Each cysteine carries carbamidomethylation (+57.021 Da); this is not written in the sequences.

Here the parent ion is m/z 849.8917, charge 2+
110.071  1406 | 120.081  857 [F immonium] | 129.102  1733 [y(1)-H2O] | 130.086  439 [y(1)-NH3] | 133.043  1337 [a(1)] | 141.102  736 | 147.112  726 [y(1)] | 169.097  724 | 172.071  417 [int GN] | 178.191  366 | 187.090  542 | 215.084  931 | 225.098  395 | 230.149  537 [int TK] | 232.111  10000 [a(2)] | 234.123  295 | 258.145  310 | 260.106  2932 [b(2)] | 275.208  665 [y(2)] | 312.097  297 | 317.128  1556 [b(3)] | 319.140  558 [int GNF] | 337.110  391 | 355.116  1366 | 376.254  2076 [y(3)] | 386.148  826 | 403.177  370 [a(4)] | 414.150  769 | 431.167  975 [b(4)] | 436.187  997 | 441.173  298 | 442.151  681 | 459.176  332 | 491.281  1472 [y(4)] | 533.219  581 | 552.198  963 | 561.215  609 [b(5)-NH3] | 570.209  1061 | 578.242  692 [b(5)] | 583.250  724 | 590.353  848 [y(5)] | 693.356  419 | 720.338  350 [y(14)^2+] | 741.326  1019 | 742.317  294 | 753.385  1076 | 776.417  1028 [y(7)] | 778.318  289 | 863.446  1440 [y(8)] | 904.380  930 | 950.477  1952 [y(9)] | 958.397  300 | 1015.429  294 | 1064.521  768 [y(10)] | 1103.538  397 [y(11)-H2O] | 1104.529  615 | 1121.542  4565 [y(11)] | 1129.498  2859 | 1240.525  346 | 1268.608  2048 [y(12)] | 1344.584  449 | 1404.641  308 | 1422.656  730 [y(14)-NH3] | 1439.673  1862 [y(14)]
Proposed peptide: CVGNFGNSSGEVDTKK, 99%
Chemical formula: C69H111N21O27S | Precursor error: +0.6 ppm | Matched intensity: 64% | Cleavages seen: 13 of 15 | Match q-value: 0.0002 | Neutral mass: 1697.769 Da

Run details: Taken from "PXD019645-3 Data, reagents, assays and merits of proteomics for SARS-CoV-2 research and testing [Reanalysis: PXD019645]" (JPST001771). Experimental condition: material: cells. The peptides result from digestion with trypsin. The mass spectrometer was Orbitrap Fusion Lumos.